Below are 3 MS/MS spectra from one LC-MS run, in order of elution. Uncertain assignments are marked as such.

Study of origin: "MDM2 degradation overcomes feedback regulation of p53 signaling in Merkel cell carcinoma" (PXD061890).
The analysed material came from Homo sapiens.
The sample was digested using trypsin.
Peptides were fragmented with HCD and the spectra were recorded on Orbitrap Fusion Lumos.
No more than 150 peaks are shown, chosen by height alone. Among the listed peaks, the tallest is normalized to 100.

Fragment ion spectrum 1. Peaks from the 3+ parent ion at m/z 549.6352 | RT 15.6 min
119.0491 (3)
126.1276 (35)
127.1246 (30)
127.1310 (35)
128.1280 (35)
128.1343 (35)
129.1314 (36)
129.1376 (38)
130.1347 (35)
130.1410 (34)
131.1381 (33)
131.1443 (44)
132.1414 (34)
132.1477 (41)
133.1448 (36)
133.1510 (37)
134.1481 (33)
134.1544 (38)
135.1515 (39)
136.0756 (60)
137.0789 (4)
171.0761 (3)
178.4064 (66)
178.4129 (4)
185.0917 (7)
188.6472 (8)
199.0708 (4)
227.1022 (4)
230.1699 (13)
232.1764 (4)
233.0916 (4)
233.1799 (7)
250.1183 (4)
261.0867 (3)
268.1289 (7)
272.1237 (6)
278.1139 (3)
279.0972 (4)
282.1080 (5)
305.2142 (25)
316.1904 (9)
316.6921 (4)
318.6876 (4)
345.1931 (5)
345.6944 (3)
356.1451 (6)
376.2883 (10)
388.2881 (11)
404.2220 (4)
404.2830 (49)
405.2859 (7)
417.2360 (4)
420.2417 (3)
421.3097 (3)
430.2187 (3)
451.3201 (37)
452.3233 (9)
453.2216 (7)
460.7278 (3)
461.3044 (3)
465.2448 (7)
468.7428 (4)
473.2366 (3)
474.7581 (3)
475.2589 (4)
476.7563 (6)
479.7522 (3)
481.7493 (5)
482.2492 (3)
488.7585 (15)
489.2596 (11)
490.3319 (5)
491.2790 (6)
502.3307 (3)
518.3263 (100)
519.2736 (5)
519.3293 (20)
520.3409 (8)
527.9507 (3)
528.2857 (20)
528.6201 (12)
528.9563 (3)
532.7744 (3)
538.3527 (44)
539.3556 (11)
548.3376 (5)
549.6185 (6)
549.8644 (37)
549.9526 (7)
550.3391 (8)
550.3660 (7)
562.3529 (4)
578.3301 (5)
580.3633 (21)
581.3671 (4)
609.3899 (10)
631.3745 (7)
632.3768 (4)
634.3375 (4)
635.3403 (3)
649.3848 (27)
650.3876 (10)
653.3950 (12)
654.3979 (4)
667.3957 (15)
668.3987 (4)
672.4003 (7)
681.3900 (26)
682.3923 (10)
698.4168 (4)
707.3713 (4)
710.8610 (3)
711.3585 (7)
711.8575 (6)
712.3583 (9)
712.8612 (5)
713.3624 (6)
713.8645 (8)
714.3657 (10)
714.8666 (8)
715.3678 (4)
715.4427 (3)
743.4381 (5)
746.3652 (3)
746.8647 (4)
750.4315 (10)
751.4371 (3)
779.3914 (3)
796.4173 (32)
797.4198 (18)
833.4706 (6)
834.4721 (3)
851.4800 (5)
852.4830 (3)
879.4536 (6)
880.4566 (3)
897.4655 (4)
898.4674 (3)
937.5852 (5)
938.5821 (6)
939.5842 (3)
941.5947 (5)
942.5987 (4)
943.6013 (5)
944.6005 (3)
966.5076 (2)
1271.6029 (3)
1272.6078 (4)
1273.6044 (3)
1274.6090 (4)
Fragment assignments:
126.1276 tag reporter
127.1246 tag reporter
127.1310 tag reporter
128.1280 tag reporter
128.1343 tag reporter
129.1314 tag reporter
129.1376 tag reporter
130.1347 tag reporter
130.1410 tag reporter
131.1381 tag reporter
131.1443 tag reporter
132.1414 tag reporter
132.1477 tag reporter
133.1448 tag reporter
133.1510 tag reporter
134.1481 tag reporter
134.1544 tag reporter
135.1515 tag reporter
136.0756 immonium Y
137.0789 immonium Y M+1
185.0917 internal TT[Dehydrated]
250.1183 internal NY-CO
278.1139 internal NY
279.0972 internal YD
305.2142 intact tag
376.2883 a1
404.2830 b1
405.2859 b1 M+1
417.2360 y5-H2O²⁺
451.3201 y1
452.3233 y1 M+1
490.3319 a2
518.3263 b2
519.3293 b2 M+1
520.3409 y2-H2O
538.3527 y2
539.3556 y2 M+1
649.3848 y3-H2O
650.3876 y3-H2O M+1
653.3950 a3
654.3979 a3 M+1
667.3957 y3
668.3987 y3 M+1
681.3900 b3
682.3923 b3 M+1
750.4315 y4
751.4371 y4 M+1
779.3914 b4-NH3
796.4173 b4
797.4198 b4 M+1
833.4706 y5-H2O
834.4721 y5-H2O M+1
851.4800 y5
852.4830 y5 M+1
879.4536 b5-H2O
880.4566 b5-H2O M+1
897.4655 b5
898.4674 b5 M+1
966.5076 y6
Rank 1: [TMTpro]-VNYDTT[Dehydrated]ESK[TMTpro]
Match confidence: 70%
Other contenders: [TMTpro]-VNYDTTE[Dehydrated]SK[TMTpro] (prob. 20%)
Protein match: U1 small nuclear ribonucleoprotein 70 kDa (SNRNP70, P08621)
Residues: 110-118
Taxon: Homo sapiens

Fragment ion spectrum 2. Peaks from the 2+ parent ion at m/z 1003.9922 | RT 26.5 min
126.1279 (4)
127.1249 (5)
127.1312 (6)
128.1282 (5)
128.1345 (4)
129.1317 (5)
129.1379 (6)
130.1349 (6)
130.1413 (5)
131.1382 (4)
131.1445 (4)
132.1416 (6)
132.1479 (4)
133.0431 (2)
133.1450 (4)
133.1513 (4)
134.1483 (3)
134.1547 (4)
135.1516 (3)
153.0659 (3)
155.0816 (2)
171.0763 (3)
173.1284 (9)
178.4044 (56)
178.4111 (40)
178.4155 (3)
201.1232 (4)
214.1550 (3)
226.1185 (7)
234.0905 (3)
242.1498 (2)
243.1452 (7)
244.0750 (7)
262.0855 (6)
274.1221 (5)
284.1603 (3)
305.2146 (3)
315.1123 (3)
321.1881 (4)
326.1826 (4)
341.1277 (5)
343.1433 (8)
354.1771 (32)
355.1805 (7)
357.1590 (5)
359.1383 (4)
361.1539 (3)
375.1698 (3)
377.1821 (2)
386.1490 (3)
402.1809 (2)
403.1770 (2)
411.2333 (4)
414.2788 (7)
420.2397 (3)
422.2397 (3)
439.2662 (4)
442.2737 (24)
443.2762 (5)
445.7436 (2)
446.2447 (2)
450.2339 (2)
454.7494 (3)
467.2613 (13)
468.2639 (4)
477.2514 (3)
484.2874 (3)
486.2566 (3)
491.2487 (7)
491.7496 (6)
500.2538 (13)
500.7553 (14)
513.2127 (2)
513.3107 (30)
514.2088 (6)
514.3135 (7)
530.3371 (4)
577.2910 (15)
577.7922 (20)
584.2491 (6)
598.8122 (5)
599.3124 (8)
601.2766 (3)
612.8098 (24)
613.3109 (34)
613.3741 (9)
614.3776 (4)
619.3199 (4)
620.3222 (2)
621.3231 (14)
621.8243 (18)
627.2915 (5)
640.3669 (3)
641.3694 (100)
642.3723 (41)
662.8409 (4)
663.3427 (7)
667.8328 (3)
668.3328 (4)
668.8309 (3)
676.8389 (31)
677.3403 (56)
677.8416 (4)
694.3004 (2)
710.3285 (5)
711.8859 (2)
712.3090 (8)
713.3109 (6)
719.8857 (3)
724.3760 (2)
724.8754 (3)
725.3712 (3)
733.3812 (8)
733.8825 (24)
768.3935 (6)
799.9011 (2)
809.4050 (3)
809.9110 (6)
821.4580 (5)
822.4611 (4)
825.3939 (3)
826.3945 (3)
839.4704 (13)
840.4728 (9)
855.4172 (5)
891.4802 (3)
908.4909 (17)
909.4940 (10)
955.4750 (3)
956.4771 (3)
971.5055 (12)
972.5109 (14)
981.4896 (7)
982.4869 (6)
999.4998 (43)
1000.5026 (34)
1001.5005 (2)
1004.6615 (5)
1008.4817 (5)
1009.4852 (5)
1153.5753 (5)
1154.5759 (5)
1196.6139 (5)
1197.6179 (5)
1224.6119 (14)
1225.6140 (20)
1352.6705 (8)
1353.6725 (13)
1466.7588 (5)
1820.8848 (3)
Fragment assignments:
126.1279 tag reporter
127.1249 tag reporter
127.1312 tag reporter
128.1282 tag reporter
128.1345 tag reporter
129.1317 tag reporter
129.1379 tag reporter
130.1349 tag reporter
130.1413 tag reporter
131.1382 tag reporter
131.1445 tag reporter
132.1416 tag reporter
132.1479 tag reporter
133.0431 immonium C(cam)
133.1450 tag reporter
133.1513 tag reporter
134.1483 tag reporter
134.1547 tag reporter
135.1516 tag reporter
226.1185 internal PGA
305.2146 intact tag
315.1123 internal C[Carbamidomethyl]PG
341.1277 internal PTC[Carbamidomethyl]-H2O
343.1433 internal C[Carbamidomethyl]TV-H2O
354.1771 internal PGAQ
355.1805 internal PGAQ M+1
357.1590 internal LC[Carbamidomethyl]T-H2O
359.1383 internal PTC[Carbamidomethyl]
361.1539 internal C[Carbamidomethyl]TV
375.1698 internal LC[Carbamidomethyl]T
386.1490 internal C[Carbamidomethyl]PGA
402.1809 internal QLC[Carbamidomethyl]
414.2788 a1
442.2737 b1
443.2762 b1 M+1
467.2613 internal PGAQL
468.2639 internal PGAQL M+1
513.2127 internal PTC[Carbamidomethyl]PG
513.3107 b2
514.3135 b2 M+1
577.2910 b8²⁺
577.7922 b8²⁺ M+1
584.2491 internal PTC[Carbamidomethyl]PGA
612.8098 b9²⁺
613.3109 b9²⁺ M+1
613.3741 a3
614.3776 a3 M+1
627.2915 internal PGAQLC[Carbamidomethyl]
641.3694 b3
642.3723 b3 M+1
667.8328 b10-H2O²⁺
668.3328 b10-H2O²⁺ M+1
668.8309 b10-H2O²⁺ M+2
676.8389 b10²⁺
724.3760 b11-H2O²⁺
724.8754 b11-H2O²⁺ M+1
725.3712 b11-H2O²⁺ M+2
733.3812 b11²⁺
821.4580 b5-H2O
822.4611 b5-H2O M+1
839.4704 b5
840.4728 b5 M+1
971.5055 a6
972.5109 a6 M+1
981.4896 b6-H2O
982.4869 b6-H2O M+1
999.4998 b6
1000.5026 b6 M+1
1001.5005 b6 M+2
1008.4817 y9
1009.4852 y9 M+1
1153.5753 b8
1154.5759 b8 M+1
1196.6139 a9
1197.6179 a9 M+1
1224.6119 b9
1225.6140 b9 M+1
1352.6705 b10
1353.6725 b10 M+1
Rank 1: [TMTpro]-HAQPTC[Carbamidomethyl]PGAQLC[Carbamidomethyl]TVY
Match confidence: 99%
Other contenders: nothing close
Chemical formula: C80[13C]7H136N22[15N]2O26S2
Bond coverage: 9 of 14
Protein match: Fatty acid synthase (FASN, P49327)
Residues: 1553-1567
Taxon: Homo sapiens
Termini: one end was not made by the enzyme

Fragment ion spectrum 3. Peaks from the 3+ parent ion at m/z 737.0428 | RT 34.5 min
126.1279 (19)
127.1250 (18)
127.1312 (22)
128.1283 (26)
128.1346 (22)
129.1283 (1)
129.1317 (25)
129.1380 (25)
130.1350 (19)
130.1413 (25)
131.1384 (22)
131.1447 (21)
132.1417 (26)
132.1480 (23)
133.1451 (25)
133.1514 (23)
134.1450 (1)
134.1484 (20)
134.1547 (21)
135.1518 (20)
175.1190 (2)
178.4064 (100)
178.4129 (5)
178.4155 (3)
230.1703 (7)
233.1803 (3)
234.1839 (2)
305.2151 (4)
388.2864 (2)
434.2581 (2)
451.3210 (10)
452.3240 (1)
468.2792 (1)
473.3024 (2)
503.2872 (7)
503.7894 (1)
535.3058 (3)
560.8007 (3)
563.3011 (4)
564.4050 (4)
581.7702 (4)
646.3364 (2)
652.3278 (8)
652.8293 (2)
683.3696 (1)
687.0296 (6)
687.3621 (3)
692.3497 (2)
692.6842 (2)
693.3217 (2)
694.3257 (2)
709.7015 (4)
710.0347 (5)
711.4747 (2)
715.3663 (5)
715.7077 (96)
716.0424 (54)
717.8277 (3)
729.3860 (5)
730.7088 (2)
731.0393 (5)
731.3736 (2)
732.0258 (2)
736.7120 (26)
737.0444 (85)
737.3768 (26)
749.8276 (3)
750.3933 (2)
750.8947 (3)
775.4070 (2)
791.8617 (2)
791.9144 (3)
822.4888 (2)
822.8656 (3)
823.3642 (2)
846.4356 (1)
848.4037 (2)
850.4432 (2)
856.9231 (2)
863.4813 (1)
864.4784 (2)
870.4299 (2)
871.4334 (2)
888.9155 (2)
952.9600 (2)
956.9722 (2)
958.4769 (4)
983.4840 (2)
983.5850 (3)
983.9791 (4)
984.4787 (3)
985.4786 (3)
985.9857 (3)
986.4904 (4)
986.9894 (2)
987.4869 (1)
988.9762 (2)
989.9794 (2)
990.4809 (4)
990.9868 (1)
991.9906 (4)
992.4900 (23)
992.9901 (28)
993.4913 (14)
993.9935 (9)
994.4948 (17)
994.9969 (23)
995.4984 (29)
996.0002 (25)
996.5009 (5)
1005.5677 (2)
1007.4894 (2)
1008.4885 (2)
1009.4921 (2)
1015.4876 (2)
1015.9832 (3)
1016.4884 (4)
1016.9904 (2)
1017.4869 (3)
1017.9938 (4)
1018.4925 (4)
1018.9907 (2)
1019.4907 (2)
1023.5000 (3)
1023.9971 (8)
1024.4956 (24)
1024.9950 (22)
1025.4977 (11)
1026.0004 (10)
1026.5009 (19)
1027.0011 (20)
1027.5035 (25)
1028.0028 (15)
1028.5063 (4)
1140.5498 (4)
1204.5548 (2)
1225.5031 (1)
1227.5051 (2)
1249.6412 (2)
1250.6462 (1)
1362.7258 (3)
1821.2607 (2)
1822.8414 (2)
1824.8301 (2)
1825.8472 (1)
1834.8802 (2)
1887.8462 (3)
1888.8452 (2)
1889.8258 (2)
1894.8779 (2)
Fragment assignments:
126.1279 tag reporter
127.1250 tag reporter
127.1312 tag reporter
128.1283 tag reporter
128.1346 tag reporter
129.1283 tag reporter
129.1317 tag reporter
129.1380 tag reporter
130.1350 tag reporter
130.1413 tag reporter
131.1384 tag reporter
131.1447 tag reporter
132.1417 tag reporter
132.1480 tag reporter
133.1451 tag reporter
133.1514 tag reporter
134.1450 tag reporter
134.1484 tag reporter
134.1547 tag reporter
135.1518 tag reporter
305.2151 intact tag
434.2581 b1
451.3210 y1
452.3240 y1 M+1
535.3058 a2
560.8007 y7²⁺
563.3011 b2
564.4050 y2
646.3364 b3-CH4SO
711.4747 y3
715.7077 p-CH4SO³⁺
716.0424 p-CH4SO³⁺ M+1
731.0393 p-H2O³⁺
731.3736 p-H2O³⁺ M+1
737.0444 p³⁺
737.3768 p³⁺ M+1
749.8276 b10²⁺
750.3933 y10²⁺
750.8947 y10²⁺ M+1
983.5850 y6
1249.6412 y8
1250.6462 y8 M+1
1362.7258 y9
Rank 1: [TMTpro]-EEM[Oxidation]HLEDSANFIK[TMTpro] and a sodium ion in place of a proton (+21.982 Da), position not fixed by the fragments
Match confidence: 40%
Other contenders: nothing close